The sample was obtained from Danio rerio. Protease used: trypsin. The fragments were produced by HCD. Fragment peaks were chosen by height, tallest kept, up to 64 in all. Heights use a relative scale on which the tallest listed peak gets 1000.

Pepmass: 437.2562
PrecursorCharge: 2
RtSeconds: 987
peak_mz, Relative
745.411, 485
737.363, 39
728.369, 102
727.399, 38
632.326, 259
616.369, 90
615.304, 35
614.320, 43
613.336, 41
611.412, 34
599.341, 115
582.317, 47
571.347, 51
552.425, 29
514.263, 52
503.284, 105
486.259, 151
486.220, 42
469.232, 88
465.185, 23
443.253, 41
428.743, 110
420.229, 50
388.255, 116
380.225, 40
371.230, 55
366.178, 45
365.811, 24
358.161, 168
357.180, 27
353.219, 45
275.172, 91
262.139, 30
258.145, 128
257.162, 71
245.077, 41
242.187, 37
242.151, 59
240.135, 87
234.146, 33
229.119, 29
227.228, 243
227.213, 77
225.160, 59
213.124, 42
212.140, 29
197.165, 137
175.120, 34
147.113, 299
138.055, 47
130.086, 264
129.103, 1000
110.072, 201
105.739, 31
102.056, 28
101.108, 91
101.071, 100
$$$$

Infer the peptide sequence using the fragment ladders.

In neutral form, the 2+ precursor at m/z 437.2562 has a mass of 872.498 Da.

y series, C-terminal end first, starting from the mass of water plus a proton (19.018):
y1 147.113: +128.095 = K
y2 275.172: +128.059 = Q
y3 388.255: +113.083 = L/I
y4 503.284: +115.029 = D
y5 632.326: +129.042 = E
y6 745.411: +113.085 = L/I
Spacing between the final y ion and MH+: 128.09 = K

From a start of one proton (1.007), the b ions read from the N-terminal end:
b2 242.187: +241.180 = a gap (could be K + L/I, in either order)
b3 371.230: +129.043 = E
b4 486.259: +115.029 = D
b5 599.341: +113.082 = L/I
b6 727.399: +128.058 = Q
The whole peptide (MH+ - H2O) lies 128.10 above the last b ion, matching K

Sequence matched: KLEDLQK (theoretical mass 872.497 Da). The mass differences alone cannot distinguish L from I.

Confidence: 99%
Peak annotations: immonium Q = 101.071, a1 = 101.108, immonium E = 102.056, y1-H2O = 129.103, y1-NH3 = 130.086, y1 = 147.113, b2-NH3 = 225.160, internal DL = 229.119, internal LQ = 242.151, b2 = 242.187, internal ED = 245.077, y2-H2O = 257.162, y2-NH3 = 258.145, y2 = 275.172, b3-H2O = 353.219, internal DLQ = 357.180, internal LED = 358.161, b3 = 371.230, y3 = 388.255, parent-NH3++ = 428.743, b4-NH3 = 469.232, internal EDLQ = 486.220, b4 = 486.259, y4 = 503.284, a5 = 571.347, b5-NH3 = 582.317, b5 = 599.341, y5-H2O = 614.320, y5-NH3 = 615.304, y5 = 632.326, b6 = 727.399, y6 = 745.411